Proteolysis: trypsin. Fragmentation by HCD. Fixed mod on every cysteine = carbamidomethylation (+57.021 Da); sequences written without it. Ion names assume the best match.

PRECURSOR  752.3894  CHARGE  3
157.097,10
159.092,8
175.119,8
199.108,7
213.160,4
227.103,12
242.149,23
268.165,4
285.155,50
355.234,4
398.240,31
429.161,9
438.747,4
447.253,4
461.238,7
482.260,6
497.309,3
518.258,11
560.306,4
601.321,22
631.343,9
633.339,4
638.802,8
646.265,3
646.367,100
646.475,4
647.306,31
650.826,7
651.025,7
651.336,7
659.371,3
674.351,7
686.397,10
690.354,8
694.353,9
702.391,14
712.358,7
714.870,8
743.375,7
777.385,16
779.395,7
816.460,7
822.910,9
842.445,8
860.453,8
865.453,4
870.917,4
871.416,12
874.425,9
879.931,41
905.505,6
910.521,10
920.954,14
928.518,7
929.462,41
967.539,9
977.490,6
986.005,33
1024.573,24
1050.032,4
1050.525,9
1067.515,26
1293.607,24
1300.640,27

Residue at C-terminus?
Lysine, written K.

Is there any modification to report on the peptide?
Yes - carbamylation on the N-terminus.

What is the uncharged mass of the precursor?
A neutral mass of 2254.146 Da follows from (m/z − 1.00728) × 3.

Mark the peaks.
461.24 (y(4)) | 518.26 (y(5) +G) | 631.34 (y(6) +L) | 874.43 (y(8) +NE) | 1300.64 (y(12)) | 650.83 (y(12)++) | 714.87 (y(13)++ +K) | 779.40 (y(14)++ +E) | 822.91 (y(15)++ +S) | 879.93 (y(16)++ +N) | 929.46 (y(17)++ +V) | 986.01 (y(18)++ +I) | 1050.03 (y(19)++ +Q) | 157.10 (b(1) +[Carbamyl]-L) | 285.16 (b(2) +Q) | 398.24 (b(3) +I) | 497.31 (b(4) +V) | 870.92 (y(16)-H2O++) | 871.42 (y(16)-NH3++) | 920.95 (y(17)-NH3++) | 977.49 (y(18)-NH3++) | 860.45 (b(15)-H2O++) | 213.16 (internal-IV) | 242.15 (internal-QI)

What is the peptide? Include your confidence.
[Carbamyl]-LQIVNSEKPSLENELGQGEK [0.99]
Probably co-isolated: VSVNPSYLVPESDYTNNVVR, 3+, precursor 751.38. Ions: 175.12 (y(1)) | 702.39 (y(6)) | 865.45 (y(7)) | 1067.52 (y(9)) | 1293.61 (y(11))